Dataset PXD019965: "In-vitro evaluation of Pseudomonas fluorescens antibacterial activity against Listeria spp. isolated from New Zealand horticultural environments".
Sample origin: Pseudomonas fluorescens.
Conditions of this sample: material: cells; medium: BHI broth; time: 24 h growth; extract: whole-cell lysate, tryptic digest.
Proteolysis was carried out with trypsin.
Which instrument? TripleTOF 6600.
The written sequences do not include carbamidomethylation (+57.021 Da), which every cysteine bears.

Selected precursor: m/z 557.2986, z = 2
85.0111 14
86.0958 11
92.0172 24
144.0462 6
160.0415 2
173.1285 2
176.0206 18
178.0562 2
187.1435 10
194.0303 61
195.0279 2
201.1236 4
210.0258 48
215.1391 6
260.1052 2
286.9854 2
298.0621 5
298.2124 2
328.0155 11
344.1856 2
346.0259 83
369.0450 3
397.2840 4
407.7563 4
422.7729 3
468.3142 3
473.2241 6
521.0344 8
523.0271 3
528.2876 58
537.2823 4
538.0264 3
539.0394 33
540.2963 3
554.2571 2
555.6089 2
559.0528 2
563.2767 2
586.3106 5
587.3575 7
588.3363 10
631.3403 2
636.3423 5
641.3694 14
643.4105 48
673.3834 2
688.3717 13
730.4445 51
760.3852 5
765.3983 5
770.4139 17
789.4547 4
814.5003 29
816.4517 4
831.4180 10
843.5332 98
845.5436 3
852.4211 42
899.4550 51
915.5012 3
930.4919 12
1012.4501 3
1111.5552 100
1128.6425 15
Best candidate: TLEELPANAR
Confidence: good
Calculated monoisotopic mass: 1112.5826 Da
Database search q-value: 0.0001
From protein: Adenylosuccinate synthetase (purA, Q3KIY4)
Position in protein: 386-395
Observed mass: 1112.583 Da
Labelled peaks: 528.2876 (y5) | 899.4550 (y8) | 770.4139 (y7) | 641.3694 (y6) | 86.0958 (immonium L/I) | 187.1435 (a2) | 215.1391 (b2) | 473.2241 (b4) | 586.3106 (b5) | 344.1856 (b3)